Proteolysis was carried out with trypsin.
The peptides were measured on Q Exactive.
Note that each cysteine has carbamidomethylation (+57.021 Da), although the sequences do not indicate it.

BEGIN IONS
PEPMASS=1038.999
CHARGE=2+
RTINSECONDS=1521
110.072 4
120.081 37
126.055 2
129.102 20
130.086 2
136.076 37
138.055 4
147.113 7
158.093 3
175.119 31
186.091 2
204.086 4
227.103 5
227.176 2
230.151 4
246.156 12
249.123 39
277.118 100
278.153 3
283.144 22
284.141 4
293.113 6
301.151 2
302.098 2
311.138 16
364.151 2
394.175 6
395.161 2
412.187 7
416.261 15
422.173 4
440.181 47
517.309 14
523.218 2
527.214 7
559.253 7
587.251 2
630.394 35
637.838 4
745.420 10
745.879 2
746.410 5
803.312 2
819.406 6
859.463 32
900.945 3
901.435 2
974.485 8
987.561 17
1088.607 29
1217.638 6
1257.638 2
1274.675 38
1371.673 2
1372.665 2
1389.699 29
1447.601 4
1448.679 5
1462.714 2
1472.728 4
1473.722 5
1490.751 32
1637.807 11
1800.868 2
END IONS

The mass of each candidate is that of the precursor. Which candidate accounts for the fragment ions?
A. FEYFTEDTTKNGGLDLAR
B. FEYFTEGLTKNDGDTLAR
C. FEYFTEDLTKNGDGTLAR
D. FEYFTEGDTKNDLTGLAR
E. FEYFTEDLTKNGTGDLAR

Select D (FEYFTEGDTKNDLTGLAR).

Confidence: firm, 99%
Labelled peaks: immonium F at 120.081; immonium Y at 136.076; y1-NH3 at 158.093; y1 at 175.119; int. TK at 230.151; y2 at 246.156; a2 at 249.123; b2 at 277.118; int. YF-CO at 283.144; int. EY at 293.113; int. EGD at 302.098; int. YF at 311.138; a3 at 412.187; y4 at 416.261; b3-H2O at 422.173; b3 at 440.181; y5 at 517.309; a4 at 559.253; b4 at 587.251; y6 at 630.394; y7 at 745.420; y14++ at 745.879; y15++ at 819.406; y8 at 859.463; y16++ at 900.945; y9 at 987.561; y10 at 1088.607; y13-NH3 at 1372.665; y13 at 1389.699; b12 at 1447.601; y14-H2O at 1472.728; y14-NH3 at 1473.722; y14 at 1490.751; y15 at 1637.807; y16 at 1800.868